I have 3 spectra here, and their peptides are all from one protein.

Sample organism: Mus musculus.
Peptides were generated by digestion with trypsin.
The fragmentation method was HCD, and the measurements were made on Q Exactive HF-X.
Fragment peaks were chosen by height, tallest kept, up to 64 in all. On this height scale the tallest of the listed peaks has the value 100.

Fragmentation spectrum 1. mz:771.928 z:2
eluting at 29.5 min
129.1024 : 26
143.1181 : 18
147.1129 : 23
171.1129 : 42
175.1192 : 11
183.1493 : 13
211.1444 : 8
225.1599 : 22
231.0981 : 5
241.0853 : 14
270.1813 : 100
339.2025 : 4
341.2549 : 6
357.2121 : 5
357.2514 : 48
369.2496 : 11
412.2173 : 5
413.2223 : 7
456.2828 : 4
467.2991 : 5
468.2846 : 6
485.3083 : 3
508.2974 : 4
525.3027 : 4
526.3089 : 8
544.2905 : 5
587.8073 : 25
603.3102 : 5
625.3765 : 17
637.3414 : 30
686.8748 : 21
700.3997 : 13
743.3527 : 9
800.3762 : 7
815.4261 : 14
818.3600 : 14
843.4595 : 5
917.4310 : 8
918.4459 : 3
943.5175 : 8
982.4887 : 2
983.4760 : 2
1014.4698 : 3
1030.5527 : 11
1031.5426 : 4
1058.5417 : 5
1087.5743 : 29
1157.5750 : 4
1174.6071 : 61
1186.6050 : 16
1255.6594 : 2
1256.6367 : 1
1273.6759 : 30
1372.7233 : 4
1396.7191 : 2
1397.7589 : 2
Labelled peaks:
  147.1129 y1
  357.2514 y3
  485.3083 y4
  700.3997 y6
  815.4261 y7
  943.5175 y8
  1030.5527 y9
  1087.5743 y10
  544.2905 y10^2
  1174.6071 y11
  587.8073 y11^2
  1273.6759 y12
  637.3414 y12^2
  686.8748 y13^2
  171.1129 b2
  270.1813 b3
  369.2496 b4
  456.2828 b5
  843.4595 b9
  1058.5417 b11
  1186.6050 b12
  129.1024 y1-H2O
  467.2991 y4-H2O
  468.2846 y4-NH3
  1157.5750 y11-NH3
  1255.6594 y12-H2O
  413.2223 b9-H2O^2
  143.1181 a2
  341.2549 a4
  183.1493 int PI-CO
  211.1444 int PI
  339.2025 int QPI
Plausible peptides:
#1 GLVVSGSKDSQQPIK [very strong]

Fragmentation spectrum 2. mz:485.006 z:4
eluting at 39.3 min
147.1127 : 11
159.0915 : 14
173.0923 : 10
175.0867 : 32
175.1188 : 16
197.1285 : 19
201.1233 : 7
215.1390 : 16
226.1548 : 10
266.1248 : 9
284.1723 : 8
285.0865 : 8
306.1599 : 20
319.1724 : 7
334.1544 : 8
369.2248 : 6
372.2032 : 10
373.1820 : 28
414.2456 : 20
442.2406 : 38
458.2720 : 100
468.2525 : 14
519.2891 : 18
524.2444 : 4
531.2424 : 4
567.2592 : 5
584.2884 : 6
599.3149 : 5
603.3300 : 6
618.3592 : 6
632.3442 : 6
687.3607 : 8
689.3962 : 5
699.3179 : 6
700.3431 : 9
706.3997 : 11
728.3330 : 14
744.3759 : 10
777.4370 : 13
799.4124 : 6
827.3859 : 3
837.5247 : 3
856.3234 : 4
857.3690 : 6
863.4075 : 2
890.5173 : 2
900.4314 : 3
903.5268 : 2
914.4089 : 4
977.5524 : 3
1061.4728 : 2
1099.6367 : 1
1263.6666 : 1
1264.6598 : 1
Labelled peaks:
  147.1127 y1
  284.1723 y2
  706.3997 y6
  777.4370 y7
  890.5173 y8
  977.5524 y9
  632.3442 y12^2
  334.1544 b2
  524.2444 b9^2
  306.1599 a2
  159.0915 Imm-W
Plausible peptides:
#1 FWDPKTGQSLATLHAHK [very strong]
Further peaks fit a co-eluting peptide: VAGKPVLTAVSGVTR, charge 3, m/z 485.63; its peaks: y1 175.1188, y5 519.2891, y6 618.3592, y7 689.3962, b9 837.5247, y9 903.5268

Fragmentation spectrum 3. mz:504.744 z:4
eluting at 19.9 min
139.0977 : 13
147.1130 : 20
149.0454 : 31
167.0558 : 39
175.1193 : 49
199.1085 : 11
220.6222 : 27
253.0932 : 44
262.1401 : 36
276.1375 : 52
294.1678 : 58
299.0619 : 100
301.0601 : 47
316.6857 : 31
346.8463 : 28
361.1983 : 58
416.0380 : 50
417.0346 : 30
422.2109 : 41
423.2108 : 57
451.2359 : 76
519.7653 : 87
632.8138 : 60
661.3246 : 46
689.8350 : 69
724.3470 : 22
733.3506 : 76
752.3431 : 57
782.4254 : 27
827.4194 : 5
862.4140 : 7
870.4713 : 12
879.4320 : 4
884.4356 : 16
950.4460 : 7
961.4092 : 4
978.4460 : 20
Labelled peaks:
  175.1193 y1
  316.6857 y5^2
  451.2359 y8^2
  519.7653 y9^2
  346.8463 y9^3
  632.8138 y11^2
  422.2109 y11^3
  661.3246 y12^2
  689.8350 y13^2
  733.3506 y14^2
  294.1678 b2
  423.2108 b3
  276.1375 b4^2
  752.3431 b7
  978.4460 b9
  827.4194 y7-NH3
  884.4356 y8-NH3
  724.3470 y14-H2O^2
  961.4092 b9-NH3
  950.4460 a9
Plausible peptides:
#1 RHEQSGGPEHGPDRGPFR [very strong]

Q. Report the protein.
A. pre-mRNA 3' end processing protein WDR33 (Wdr33, Q8K4P0).

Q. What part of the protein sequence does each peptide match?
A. GLVVSGSKDSQQPIK (257-271), FWDPKTGQSLATLHAHK (272-288), RHEQSGGPEHGPDRGPFR (968-985).

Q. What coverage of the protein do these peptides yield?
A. The coverage comes to 50 of 1330 residues, or 4%.